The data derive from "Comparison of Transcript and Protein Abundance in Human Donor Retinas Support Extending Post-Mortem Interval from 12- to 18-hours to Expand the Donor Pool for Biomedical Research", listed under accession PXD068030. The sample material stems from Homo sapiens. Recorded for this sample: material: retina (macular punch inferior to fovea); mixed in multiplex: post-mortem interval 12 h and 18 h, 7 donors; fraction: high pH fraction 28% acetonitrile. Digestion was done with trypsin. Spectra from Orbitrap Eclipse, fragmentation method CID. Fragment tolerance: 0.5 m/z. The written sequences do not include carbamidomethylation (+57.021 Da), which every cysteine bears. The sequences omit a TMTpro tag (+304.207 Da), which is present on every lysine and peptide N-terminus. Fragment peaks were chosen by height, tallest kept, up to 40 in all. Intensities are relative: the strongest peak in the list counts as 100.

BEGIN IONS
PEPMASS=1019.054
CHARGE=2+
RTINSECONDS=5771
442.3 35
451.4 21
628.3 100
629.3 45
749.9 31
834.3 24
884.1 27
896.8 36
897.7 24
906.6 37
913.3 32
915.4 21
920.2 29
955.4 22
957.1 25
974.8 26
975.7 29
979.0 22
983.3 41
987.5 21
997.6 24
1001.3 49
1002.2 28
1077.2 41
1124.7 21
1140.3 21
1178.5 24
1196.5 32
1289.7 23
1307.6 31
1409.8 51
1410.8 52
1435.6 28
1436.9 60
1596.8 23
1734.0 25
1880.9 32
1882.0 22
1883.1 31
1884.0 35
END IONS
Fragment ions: y4 442.3, y6 628.3, y6 M+1 629.3, b5 896.8, b5 M+1 897.7, y9 913.3, b7 1124.7, b10 1409.8, b10 M+1 1410.8, y13 1435.6
Best candidate: PTVFFDIAVDGEPLGR (0.75)